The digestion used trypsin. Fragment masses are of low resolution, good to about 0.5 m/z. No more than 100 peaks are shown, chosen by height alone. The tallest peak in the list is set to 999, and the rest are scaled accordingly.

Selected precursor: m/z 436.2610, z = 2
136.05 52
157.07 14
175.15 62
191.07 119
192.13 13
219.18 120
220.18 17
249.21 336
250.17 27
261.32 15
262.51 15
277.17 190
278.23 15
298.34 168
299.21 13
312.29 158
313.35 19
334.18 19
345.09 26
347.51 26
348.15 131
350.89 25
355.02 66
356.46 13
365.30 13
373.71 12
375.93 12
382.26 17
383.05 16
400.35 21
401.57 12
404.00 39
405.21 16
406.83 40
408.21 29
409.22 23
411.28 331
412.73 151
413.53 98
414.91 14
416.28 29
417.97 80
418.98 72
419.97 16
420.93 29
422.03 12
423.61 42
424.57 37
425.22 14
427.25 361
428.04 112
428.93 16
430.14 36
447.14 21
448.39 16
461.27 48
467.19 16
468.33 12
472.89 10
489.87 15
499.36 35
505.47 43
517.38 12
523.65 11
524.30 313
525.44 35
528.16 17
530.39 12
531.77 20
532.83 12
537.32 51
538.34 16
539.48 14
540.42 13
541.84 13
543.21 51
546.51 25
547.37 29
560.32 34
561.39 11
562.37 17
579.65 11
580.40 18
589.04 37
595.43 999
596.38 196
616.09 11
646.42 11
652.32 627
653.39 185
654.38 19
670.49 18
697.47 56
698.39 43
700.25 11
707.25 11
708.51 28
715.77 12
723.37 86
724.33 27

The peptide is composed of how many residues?
Peptide length = 7 residues.

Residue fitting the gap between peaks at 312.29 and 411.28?
The difference is 98.99, which corresponds to valine (V), residue mass 99.07.

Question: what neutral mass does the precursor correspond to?
The m/z less the proton mass (1.00728), all multiplied by 2, is 870.507 Da.

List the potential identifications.
YLALVHR [near certain, 99%]

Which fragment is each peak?
y1 at 175.15, y2 at 312.29, y3 at 411.28, y4 at 524.30, y5 at 595.43, y5^2+ at 298.34, y6 at 708.51, b2 at 277.17, b3 at 348.15, b4 at 461.27, b5 at 560.32, b6 at 697.47, a2 at 249.21, parent-H2O^2+ at 427.25, y4 isotope at 525.44, b5 isotope at 561.39, y5 isotope at 596.38

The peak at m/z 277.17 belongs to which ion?
Ion b2 is the peak at m/z 277.17: the first 2 residues (YL), charge 1+.

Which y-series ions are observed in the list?
y1, y2, y3, y4, y5 and y6.